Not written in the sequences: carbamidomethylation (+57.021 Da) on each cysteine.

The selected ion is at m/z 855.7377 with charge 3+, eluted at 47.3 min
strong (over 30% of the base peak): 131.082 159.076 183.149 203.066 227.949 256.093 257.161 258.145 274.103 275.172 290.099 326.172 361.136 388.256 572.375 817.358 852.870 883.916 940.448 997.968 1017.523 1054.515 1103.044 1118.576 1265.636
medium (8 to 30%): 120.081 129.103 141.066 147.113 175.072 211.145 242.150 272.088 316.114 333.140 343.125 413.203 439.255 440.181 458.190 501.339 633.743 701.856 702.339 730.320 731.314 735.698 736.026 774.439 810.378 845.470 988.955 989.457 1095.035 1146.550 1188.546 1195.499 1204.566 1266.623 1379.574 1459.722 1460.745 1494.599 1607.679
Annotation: imm. F (120.081); y1-H2O+ (129.103); a2+ (131.082); b2-H2O+ (141.066); y1+ (147.113); b2+ (159.076); int(SD-CO) (175.072); int(PI-CO) (183.149); int(SD) (203.066); int(PI) (211.145); int(IQ) (242.150); b3-H2O+ (256.093); y2-H2O+ (257.161); y2-NH3+ (258.145); int(SDS-H2O) (272.088); b3+ (274.103); y2+ (275.172); int(SDS) (290.099); int(PID) (326.172); a4+ (333.140); b4-H2O+ (343.125); b4+ (361.136); y3+ (388.256); int(DSPI) (413.203); int(PIDL) (439.255); b5-H2O+ (440.181); b5+ (458.190); y4+ (501.339); y5+ (572.375); y13++ (701.856); y7+ (774.439); y15++ (810.378); y8+ (845.470); y16++ (883.916); y17++ (940.448); y18-H2O++ (988.955); y18-NH3++ (989.457); y18++ (997.968); y10+ (1017.523); y19++ (1054.515); y20++ (1103.044); y11+ (1118.576); y21++ (1146.550); y12+ (1265.636); y14+ (1459.722)
Suggested sequence: ASDSPIDLFCGHFTGDASDAIIQK, secure, 99%
Monoisotopic mass: 2564.1853 Da; Precursor error: +2.3 ppm; Share of listed intensity explained: 82%; Neutral mass: 2564.191 Da; Residues whose order the peaks leave open: A1-S2, G15-D16, S18-D19

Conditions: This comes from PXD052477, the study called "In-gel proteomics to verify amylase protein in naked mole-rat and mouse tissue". The study's record names Mus musculus and Heterocephalus glaber. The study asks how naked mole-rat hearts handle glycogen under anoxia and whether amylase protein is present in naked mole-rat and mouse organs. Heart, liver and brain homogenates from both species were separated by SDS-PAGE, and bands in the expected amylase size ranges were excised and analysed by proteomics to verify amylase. Sample conditions: extract: in-gel tryptic digest. Digestion protease: trypsin. Peptides were fragmented with HCD and the spectra were recorded on Orbitrap Exploris 480.